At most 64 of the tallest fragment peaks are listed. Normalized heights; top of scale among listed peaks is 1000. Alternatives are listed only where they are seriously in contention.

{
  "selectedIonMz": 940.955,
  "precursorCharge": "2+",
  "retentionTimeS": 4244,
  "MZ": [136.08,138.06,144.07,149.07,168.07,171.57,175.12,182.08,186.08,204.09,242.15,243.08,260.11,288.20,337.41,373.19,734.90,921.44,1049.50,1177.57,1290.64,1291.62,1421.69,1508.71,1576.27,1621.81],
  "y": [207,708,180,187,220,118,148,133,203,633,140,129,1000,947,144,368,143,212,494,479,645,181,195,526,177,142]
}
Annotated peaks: 175.12 -> y1, 288.20 -> y2, 921.44 -> y8, 1049.50 -> y9, 1177.57 -> y10, 1290.64 -> y11, 1421.69 -> y12, 1508.71 -> y13, 1621.81 -> y14, 260.11 -> b2, 373.19 -> b3, 243.08 -> b2-17, 242.15 -> internal-QI
Candidate sequences:
#1 MQISMLQQSTC[+57.0215]GLDLR, 0.99
PTMs: carbamidomethylation on C11 | Elemental formula: C76H133N23O26S3 | Calculated monoisotopic mass: 1879.8954 Da | Share of listed intensity explained: 63% | Source protein: Sushi repeat-containing protein SRPX2 (SRPX2, O60687) | Location: 359-374

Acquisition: Species of origin: Homo sapiens. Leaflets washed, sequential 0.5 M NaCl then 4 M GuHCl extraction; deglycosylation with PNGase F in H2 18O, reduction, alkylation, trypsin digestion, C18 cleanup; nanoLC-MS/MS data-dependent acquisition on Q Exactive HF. The sample: material: aortic valve leaflet; extract: 4 M guanidine hydrochloride extract (core matrisome), deglycosylated. The digestion used trypsin. Run on Q Exactive HF, fragmented with HCD.